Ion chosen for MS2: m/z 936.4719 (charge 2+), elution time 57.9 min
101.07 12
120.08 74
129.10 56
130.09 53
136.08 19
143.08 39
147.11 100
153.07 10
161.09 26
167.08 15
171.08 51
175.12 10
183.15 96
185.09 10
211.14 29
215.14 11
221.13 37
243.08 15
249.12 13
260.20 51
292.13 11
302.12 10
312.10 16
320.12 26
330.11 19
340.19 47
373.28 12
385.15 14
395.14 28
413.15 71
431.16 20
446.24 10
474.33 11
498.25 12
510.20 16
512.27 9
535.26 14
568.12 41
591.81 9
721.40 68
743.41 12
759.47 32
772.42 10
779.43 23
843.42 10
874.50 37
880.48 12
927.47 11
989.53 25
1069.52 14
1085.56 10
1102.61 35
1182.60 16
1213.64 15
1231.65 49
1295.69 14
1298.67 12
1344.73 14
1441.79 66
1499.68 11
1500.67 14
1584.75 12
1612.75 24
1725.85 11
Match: [Gln->pyro-Glu]-QMSTPIELDDRETLIK
Reliability: high, 99%
Precursor error: -2.9 ppm
Cleavages seen: 13 of 15
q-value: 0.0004
Taxon: Drosophila melanogaster
Marked peaks: y1 = 147.11; y2 = 260.20; y3 = 373.28; y4 = 474.33; y6 = 759.47; y7 = 874.50; y8 = 989.53; y9 = 1102.61; y10 = 1231.65; y11 = 1344.73; y12 = 1441.79; y12 2+ = 721.40; b2 = 243.08; b3 = 330.11; b4 = 431.16; b13 = 1499.68; b14 = 1612.75; b15 = 1725.85; y1-H2O = 129.10; y1-NH3 = 130.09; y10-H2O = 1213.64; b3-H2O = 312.10; b4-H2O = 413.15; b5-H2O = 510.20; a3 = 302.12; a14 = 1584.75; precursor-H2O 2+ = 927.47; internal-PI-CO = 183.15; internal-PI = 211.14; internal-TL = 215.14; internal-PIE = 340.19; imm. Q = 101.07; b13 iso1 = 1500.67

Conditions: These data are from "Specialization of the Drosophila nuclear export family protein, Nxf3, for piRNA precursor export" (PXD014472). The sample comes from Drosophila melanogaster. Recorded for this sample: strain: w1118; material: ovary; genotype: wild type (control); time: 3-5 days old; treatment: Nxf3 immunoprecipitation; extract: anti-Nxf3 immunoprecipitate, on-bead trypsin digest. The protein sample was treated with trypsin for digestion. The peptide ions were fragmented by HCD; the mass spectrometer was Q Exactive HF.